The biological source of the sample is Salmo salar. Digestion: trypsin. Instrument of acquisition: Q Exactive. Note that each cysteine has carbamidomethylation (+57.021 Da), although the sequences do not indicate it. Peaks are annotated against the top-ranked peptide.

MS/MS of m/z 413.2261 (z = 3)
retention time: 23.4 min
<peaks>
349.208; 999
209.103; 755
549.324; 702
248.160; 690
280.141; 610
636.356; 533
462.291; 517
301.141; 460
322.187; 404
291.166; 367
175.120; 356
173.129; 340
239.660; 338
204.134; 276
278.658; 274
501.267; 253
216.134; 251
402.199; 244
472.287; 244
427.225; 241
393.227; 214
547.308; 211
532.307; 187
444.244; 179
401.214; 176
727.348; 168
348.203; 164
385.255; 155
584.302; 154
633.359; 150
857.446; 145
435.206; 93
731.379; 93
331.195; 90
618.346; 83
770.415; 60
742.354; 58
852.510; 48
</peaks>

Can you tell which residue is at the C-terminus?
Lysine, written K.

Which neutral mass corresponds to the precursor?
It is 1236.656 Da, since (m/z − 1.00728) × 3 gives that value.

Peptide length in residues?
It has 12 residues.

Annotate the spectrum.
248.160 [y2]; 349.208 [y3]; 462.291 [y4]; 549.324 [y5]; 636.356 [y6]; 216.134 [b2]; 444.244 [b4]; 501.267 [b5]; 331.195 [y3-H2O]; 618.346 [y6-H2O]; 584.302 [b6-H2O]

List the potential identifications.
1) SKLDGTSSLTTK: 0.99

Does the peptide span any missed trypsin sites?
1 missed, following K2.

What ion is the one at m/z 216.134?
m/z 216.134: b2, the first 2 residues (SK), charge 1+.

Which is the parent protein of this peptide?
Apolipoprotein B-100 isoform X1 (apobb.1, A0A1S3M8X5), residues 3068 to 3079; number of other genes with the same peptide: 1.